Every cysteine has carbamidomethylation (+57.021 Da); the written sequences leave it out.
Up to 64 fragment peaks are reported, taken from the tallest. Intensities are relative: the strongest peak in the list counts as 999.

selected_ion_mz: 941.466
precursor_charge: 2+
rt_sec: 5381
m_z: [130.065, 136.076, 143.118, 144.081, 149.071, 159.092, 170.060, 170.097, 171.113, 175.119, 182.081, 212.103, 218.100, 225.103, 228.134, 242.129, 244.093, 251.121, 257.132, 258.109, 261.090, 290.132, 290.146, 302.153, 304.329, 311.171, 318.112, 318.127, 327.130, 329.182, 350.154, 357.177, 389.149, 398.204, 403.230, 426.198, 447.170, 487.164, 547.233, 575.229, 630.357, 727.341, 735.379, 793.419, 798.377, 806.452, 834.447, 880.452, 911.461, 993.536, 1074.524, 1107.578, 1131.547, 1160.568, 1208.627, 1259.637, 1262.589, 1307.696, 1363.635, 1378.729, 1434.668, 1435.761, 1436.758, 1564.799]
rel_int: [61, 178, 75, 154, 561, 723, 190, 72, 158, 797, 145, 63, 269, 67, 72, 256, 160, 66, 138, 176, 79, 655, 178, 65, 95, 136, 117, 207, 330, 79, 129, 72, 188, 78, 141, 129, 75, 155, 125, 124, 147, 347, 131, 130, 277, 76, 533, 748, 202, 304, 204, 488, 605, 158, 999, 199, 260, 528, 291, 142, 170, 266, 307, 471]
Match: WMEGAVTNISYNLLDR
Reliability: very strong
Monoisotopic mass: 1880.9091 Da; Order not fixed by the main ion series: W1-M2, N12-L13
Peak identities: 1208.627 is y10; 175.119 is y1; 880.452 is y7; 159.092 is Imm-W; 290.132 is a2; 1307.696 is y11; 1107.578 is y9; 1564.799 is y14; 1436.758 is y13 iso1; 993.536 is y8; 1435.761 is y13; 318.127 is b2; 389.149 is int(MEGA); 136.076 is Imm-Y; 290.146 is y2; 258.109 is int(EGA); 171.113 is int(AV); 630.357 is y5; 1378.729 is y12; 403.230 is y3; 311.171 is int(TNI-H2O); 793.419 is y6; 547.233 is a5; 575.229 is b5; 318.112 is int(MEG); 329.182 is int(TNI); 261.090 is int(ME); 143.118 is int(AV-CO); 447.170 is b3; 357.177 is int(EGAV); 228.134 is int(NI)

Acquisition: The proteins had been digested by trypsin. Instrument: Q Exactive.